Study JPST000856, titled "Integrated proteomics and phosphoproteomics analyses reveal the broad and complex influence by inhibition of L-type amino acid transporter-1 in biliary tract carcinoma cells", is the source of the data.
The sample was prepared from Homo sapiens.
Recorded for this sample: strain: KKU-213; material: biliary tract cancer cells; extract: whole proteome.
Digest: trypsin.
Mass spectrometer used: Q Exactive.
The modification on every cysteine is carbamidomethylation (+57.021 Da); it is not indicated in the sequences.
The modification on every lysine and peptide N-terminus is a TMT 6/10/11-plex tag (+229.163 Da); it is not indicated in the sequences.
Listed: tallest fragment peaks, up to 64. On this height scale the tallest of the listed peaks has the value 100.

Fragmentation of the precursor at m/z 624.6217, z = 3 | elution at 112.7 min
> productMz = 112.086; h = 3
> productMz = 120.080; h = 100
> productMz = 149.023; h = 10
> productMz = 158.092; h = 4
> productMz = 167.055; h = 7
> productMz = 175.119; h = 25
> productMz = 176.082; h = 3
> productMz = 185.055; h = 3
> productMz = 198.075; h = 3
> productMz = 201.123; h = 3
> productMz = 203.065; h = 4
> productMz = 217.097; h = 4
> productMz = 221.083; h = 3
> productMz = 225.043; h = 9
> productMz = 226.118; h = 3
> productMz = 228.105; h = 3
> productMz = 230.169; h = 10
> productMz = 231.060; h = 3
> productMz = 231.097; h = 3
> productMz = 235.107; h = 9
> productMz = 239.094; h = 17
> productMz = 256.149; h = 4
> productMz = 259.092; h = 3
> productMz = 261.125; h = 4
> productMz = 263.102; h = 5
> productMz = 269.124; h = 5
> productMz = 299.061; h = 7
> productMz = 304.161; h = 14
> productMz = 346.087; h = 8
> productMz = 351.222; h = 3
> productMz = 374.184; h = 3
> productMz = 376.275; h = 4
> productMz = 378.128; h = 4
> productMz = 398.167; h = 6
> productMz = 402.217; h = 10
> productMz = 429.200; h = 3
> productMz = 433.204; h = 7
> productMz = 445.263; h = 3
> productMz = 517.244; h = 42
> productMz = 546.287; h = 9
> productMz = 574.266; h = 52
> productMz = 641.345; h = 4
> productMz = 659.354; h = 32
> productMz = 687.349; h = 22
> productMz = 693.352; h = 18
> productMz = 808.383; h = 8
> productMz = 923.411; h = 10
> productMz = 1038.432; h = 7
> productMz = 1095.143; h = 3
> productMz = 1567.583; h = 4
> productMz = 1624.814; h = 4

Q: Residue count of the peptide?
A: 14 residues long.

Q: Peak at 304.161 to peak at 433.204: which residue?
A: The match is glutamate (E): gap 129.043, residue mass 129.043.

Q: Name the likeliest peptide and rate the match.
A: GDDGIFDDN(deam)FIEER [99%]

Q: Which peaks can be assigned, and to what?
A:
112.086  immonium R-NH3
120.080  immonium F
158.092  y1-NH3
175.119  y1
203.065  int DD-CO
230.169  intact tag
231.060  int DD
231.097  int EE-CO
235.107  int FD-CO
259.092  int EE
263.102  int FD
304.161  y2
346.087  int DDN(deam)
378.128  int FDD
402.217  b2
433.204  y3
517.244  b3
546.287  y4
574.266  b4
659.354  a5
687.349  b5
693.352  y5
808.383  y6
923.411  y7
1038.432  y8

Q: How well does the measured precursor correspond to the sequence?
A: theoretical_mz=624.6214; error=+0.5 ppm.

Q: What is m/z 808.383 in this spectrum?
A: The signal at m/z 808.383 is annotated y6: the last 6 residues (NFIEER), charge 1+.